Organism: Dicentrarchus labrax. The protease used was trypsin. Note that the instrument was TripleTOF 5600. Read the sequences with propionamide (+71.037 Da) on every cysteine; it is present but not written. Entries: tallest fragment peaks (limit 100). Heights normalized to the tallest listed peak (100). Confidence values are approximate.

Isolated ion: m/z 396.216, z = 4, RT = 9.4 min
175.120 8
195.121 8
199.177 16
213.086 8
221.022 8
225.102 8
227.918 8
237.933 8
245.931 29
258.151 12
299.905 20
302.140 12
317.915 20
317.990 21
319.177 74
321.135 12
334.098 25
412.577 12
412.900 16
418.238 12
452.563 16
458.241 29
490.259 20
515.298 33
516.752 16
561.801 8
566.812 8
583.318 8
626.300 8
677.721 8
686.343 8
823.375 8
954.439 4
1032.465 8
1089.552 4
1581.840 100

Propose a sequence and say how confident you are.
{"LISHVMKEEPVGSR": 0.99}

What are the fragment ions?
y1 175.120, a2 199.177, y5++ 258.151, y11++++ 317.915, y3 319.177, y4 418.238, y12+++ 452.563, y13+++ 490.259, y5 515.298, y9++ 516.752, y11-NH3++ 626.300, prec 1581.840